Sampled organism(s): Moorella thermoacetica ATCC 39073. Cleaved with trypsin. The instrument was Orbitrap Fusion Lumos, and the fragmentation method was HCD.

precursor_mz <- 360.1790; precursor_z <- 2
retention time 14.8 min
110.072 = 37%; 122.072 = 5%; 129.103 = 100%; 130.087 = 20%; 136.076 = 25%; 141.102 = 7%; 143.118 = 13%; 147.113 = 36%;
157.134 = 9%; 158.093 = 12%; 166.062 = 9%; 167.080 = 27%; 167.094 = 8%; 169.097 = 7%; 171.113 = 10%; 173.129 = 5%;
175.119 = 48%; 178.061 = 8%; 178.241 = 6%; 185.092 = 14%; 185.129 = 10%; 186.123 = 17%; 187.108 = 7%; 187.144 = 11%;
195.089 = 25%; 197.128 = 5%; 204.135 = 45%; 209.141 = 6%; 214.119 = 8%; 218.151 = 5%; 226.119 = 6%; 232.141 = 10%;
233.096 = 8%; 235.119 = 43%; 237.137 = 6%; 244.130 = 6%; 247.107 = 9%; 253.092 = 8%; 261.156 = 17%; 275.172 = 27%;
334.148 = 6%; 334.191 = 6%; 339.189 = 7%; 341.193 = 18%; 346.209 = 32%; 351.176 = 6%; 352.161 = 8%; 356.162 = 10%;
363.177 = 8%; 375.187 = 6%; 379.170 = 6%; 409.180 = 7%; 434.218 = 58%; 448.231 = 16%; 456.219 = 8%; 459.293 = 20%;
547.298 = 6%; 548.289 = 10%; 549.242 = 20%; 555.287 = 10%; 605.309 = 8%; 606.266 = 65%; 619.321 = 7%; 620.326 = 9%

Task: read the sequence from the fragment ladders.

The precursor has m/z 360.1790 and charge 2+, which gives a neutral mass of 718.343 Da.

y ladder from the C-terminus, baseline water + proton = 19.018:
y1 175.119: +156.101 = R
y3 363.177: +188.058 = a gap that could be G + M
y4 434.218: +71.041 = A
y5 549.242: +115.024 = D
y6 606.266: +57.024 = G
Intact peptide (MH+) less the final y ion: 113.08 = L/I

So far the sequence reads LGDA[gap 188.058]R, with masses in place of the unread parts. I and L are not distinguished.

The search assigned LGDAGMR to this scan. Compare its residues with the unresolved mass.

188.058 = GM (calculated 188.062)
The whole peptide comes to 718.343 Da, against 718.343 measured.

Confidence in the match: almost certain
What each peak is:
y1: 175.119
y3: 363.177
y4: 434.218
y5: 549.242
y6: 606.266
b2: 171.113
y1-NH3: 158.093
a2: 143.118
precursor-H2O²⁺: 351.176